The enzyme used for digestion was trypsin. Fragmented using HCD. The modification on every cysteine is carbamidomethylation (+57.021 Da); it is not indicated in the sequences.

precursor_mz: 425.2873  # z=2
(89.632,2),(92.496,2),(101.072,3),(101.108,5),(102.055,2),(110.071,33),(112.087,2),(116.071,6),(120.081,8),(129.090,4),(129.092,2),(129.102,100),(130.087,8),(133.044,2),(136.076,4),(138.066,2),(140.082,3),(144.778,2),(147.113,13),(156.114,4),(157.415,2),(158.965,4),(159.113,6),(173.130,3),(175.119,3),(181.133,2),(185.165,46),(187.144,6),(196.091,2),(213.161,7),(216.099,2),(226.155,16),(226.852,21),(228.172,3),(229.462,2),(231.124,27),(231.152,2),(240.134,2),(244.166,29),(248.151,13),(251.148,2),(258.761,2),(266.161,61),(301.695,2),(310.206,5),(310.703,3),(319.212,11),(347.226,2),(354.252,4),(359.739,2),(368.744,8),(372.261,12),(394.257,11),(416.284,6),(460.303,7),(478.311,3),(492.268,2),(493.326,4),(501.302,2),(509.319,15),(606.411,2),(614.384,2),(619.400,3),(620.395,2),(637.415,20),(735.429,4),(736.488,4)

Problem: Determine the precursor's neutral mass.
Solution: Taking the proton mass 1.00728 off the m/z and then multiplying by 2 gives 848.560 Da.

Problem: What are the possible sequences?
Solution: {"LVKHKPK": "99%"}

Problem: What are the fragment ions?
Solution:
| m/z | ion |
|---|---|
| 101.108 | imm. K |
| 110.071 | imm. H |
| 129.102 | y1-H2O |
| 130.087 | y1-NH3 |
| 147.113 | y1 |
| 185.165 | a2 |
| 213.161 | b2 |
| 226.155 | y2-H2O |
| 231.152 | b4-NH3^2 |
| 244.166 | y2 |
| 310.703 | y5-NH3^2 |
| 319.212 | y5^2 |
| 354.252 | y3-H2O |
| 368.744 | y6^2 |
| 372.261 | y3 |
| 394.257 | int(KHK) |
| 416.284 | parent-H2O^2 |
| 460.303 | b4-H2O |
| 478.311 | b4 |
| 493.326 | int(VKHK) |
| 509.319 | y4 |
| 606.411 | b5 |
| 620.395 | y5-NH3 |
| 637.415 | y5 |
| 736.488 | y6 |

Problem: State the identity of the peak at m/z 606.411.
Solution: That's b5 at m/z 606.411, in other words the first 5 residues (LVKHK), charge 1+.

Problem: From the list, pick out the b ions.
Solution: b2, b4 and b5.

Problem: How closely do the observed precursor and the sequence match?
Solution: Theoretical m/z 425.2871; mass error +0.5 ppm.

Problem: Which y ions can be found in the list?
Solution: y1, y2, y3, y4, y5 and y6.